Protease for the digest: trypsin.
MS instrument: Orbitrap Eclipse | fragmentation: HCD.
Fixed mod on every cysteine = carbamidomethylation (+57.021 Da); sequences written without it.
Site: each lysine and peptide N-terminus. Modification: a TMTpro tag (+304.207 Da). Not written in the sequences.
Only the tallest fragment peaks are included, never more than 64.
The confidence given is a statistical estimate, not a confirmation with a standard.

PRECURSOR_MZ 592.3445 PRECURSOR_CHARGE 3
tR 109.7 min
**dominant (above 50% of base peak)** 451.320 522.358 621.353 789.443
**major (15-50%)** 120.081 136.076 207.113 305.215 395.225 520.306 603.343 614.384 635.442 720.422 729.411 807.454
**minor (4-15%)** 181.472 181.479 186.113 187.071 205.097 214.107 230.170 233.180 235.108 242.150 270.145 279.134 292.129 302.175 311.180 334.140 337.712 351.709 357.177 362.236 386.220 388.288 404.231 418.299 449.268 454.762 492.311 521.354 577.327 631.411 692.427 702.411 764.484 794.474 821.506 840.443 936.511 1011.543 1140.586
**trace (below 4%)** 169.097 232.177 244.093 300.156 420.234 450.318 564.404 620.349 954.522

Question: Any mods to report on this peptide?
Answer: The answer is no.

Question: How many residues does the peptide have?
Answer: A total of 12 residues.

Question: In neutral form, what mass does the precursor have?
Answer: Take the m/z, subtract 1.00728, multiply what remains by 3, and you get 1774.012 Da.

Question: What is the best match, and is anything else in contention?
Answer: GSATVSFGELAK
Certainty: 99%

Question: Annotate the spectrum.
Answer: Imm-F = 120.081, internal GE = 187.071, internal FG = 205.097, internal SF-CO = 207.113, internal SF = 235.108, internal SFG = 292.129, internal GEL = 300.156, tag ion = 305.215, internal FGE = 334.140, b1 = 362.236, b2 = 449.268, y1 = 451.320, a3 = 492.311, b3 = 520.306, y2 = 522.358, b4-H2O = 603.343, b4 = 621.353, y3 = 635.442, a5 = 692.427, b5-H2O = 702.411, b5 = 720.422, y4 = 764.484, b6-H2O = 789.443, b6 = 807.454, y5 = 821.506, b7-H2O = 936.511, b7 = 954.522, b8 = 1011.543, b9 = 1140.586

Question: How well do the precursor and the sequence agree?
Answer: By calculation the m/z is 592.3447, which means an error of -0.3 ppm.

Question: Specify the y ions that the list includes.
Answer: y1, y2, y3, y4 and y5.

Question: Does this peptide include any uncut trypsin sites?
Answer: It has none.

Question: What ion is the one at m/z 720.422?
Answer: mz=720.422; ion=b5; description=the first 5 residues (GSATV), charge 1+